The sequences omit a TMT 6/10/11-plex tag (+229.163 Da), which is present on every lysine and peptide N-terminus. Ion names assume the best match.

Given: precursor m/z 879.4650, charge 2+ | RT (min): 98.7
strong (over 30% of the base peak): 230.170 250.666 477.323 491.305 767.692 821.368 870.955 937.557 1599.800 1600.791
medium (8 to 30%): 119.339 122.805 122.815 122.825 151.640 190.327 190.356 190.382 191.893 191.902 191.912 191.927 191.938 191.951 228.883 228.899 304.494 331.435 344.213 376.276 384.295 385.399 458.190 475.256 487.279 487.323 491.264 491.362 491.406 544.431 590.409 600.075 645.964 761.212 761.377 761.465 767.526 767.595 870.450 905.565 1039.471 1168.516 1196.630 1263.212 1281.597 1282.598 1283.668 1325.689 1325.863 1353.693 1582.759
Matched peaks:
ion	m/z
y1 +K	376.276
y2 +T	477.323
y3 +I	590.409
y6 +FAE	937.557
y9 +GSD	1196.630
y10 +S	1283.668
b1 +N	344.213
b2 +M	475.256
b6	821.368
b8 +FA	1039.471
b9 +E	1168.516
b10 +I	1281.597
p-18^2+	870.450
p-17^2+	870.955
tag ion	230.170
b10 iso1	1282.598
Proposed peptide: NMSGSDFAEITK - 0.99
Elemental formula: C70[13C]8H126N16[15N]2O25S; Mass error: +4.7 ppm; Share of listed intensity explained: 34%; Backbone bonds with an ion: 8 of 11; Protein's organism: Lacticaseibacillus rhamnosus; Observed mass: 1756.915 Da; Order not shown by the fragments: G4-D6, F7-A8

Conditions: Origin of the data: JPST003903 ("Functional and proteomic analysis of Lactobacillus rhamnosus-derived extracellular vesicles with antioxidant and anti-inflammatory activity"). The sample was sourced from Lacticaseibacillus rhamnosus. Recorded for this sample: strain: BS-Pro-8 (KCTC 15876BP); material: bacterial vesicles (extracellular vesicles and cell-derived vesicles, pooled); method: TMT 6-plex, nano-LC C18, Orbitrap Exploris 480; tmt channels: extracellular vesicles and cell-derived vesicles. Enzymatic digestion was performed using trypsin. Precursor fragmentation: HCD.